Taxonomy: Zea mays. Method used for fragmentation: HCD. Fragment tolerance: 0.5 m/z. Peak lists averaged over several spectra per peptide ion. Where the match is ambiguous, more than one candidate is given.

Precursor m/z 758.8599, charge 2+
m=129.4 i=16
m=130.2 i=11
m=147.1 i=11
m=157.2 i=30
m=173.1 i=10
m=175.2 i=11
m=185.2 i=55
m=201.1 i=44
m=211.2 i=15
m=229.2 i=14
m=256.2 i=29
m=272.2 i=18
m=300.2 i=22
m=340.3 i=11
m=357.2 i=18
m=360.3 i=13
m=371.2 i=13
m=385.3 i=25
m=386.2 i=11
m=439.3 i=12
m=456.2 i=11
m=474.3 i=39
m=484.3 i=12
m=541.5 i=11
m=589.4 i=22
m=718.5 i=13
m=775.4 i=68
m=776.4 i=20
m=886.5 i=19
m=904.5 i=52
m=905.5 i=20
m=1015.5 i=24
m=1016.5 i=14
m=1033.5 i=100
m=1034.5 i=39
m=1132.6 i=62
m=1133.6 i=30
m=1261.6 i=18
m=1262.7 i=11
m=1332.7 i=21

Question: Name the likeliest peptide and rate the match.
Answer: LAAEVEEGEDGGGGVK (prob. 0.99)

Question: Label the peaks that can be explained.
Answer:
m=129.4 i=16 ?
m=130.2 i=11 ?
m=147.1 i=11 y1
m=157.2 i=30 a2
m=173.1 i=10 ?
m=175.2 i=11 ?
m=185.2 i=55 b2
m=201.1 i=44 ?
m=211.2 i=15 ?
m=229.2 i=14 y2-NH3
m=256.2 i=29 b3
m=272.2 i=18 ?
m=300.2 i=22 ?
m=340.3 i=11 ?
m=357.2 i=18 a4
m=360.3 i=13 y4
m=371.2 i=13 ?
m=385.3 i=25 b4
m=386.2 i=11 ?
m=439.3 i=12 ?
m=456.2 i=11 y6-H2O or a5
m=474.3 i=39 y6
m=484.3 i=12 b5
m=541.5 i=11 ?
m=589.4 i=22 y7
m=718.5 i=13 y8
m=775.4 i=68 y9
m=776.4 i=20 y9 iso1
m=886.5 i=19 y10-H2O
m=904.5 i=52 y10
m=905.5 i=20 y10 iso1
m=1015.5 i=24 y11-H2O or a10
m=1016.5 i=14 ?
m=1033.5 i=100 y11
m=1034.5 i=39 y11 iso1
m=1132.6 i=62 y12
m=1133.6 i=30 y12 iso1
m=1261.6 i=18 y13
m=1262.7 i=11 y13 iso1
m=1332.7 i=21 y14